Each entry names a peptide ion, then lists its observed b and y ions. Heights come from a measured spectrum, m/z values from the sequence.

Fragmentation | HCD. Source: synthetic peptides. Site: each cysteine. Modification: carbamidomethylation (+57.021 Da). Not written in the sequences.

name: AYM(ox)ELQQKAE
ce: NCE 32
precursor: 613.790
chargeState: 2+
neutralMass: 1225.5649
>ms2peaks
mz[148.060]=43 (y1)
mz[219.098]=48 (y2)
mz[235.108]=70 (b2)
mz[347.193]=100 (y3)
mz[382.143]=48 (b3)
mz[423.222]=13 (y7++)
mz[475.251]=48 (y4)
mz[496.740]=17 (y8++)
mz[511.186]=65 (b4)
mz[603.310]=39 (y5)
mz[624.270]=39 (b5)
mz[716.394]=65 (y6)
mz[752.328]=22 (b6)
mz[845.436]=96 (y7)
mz[880.387]=13 (b7)
mz[992.472]=74 (y8)

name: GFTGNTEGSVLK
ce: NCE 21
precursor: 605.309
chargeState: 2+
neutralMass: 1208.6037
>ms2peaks
mz[147.113]=11 (y1)
mz[205.097]=29 (b2)
mz[260.197]=12 (y2)
mz[306.145]=30 (b3)
mz[359.265]=4 (y3)
mz[363.166]=4 (b4)
mz[424.230]=1 (y8++)
mz[446.297]=4 (y4)
mz[477.209]=4 (b5)
mz[503.264]=100 (y10++)
mz[576.798]=5 (y11++)
mz[578.257]=4 (b6)
mz[632.361]=20 (y6)
mz[707.299]=3 (b7)
mz[733.409]=27 (y7)
mz[847.452]=23 (y8)
mz[904.473]=63 (y9)
mz[950.421]=3 (b10)
mz[1005.521]=57 (y10)
mz[1063.505]=5 (b11)

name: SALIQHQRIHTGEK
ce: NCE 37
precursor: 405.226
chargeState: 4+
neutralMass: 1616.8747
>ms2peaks
mz[147.113]=81 (y1)
mz[159.076]=100 (b2)
mz[272.160]=11 (b3)
mz[276.155]=17 (y2)
mz[325.685]=4 (b6++)
mz[333.177]=65 (y3)
mz[369.200]=12 (y9+++)
mz[434.225]=93 (y4)
mz[448.249]=5 (b12+++)
mz[449.581]=6 (y11+++)
mz[484.767]=26 (y8++)
mz[553.297]=94 (y9++)
mz[571.283]=31 (y5)
mz[617.326]=26 (y10++)
mz[673.868]=31 (y11++)
mz[684.367]=12 (y6)
mz[730.410]=6 (y12++)
mz[840.469]=32 (y7)
mz[968.527]=35 (y8)
mz[1105.586]=25 (y9)

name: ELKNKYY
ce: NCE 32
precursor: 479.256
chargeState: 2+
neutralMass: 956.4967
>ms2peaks
mz[182.081]=100 (y1)
mz[345.145]=36 (y2)
mz[358.192]=19 (y5++)
mz[388.719]=27 (b6++)
mz[414.734]=20 (y6++)
mz[473.239]=19 (y3)
mz[485.272]=13 (b4)
mz[587.282]=25 (y4)
mz[613.367]=11 (b5)
mz[715.377]=51 (y5)
mz[776.430]=20 (b6)
mz[828.461]=3 (y6)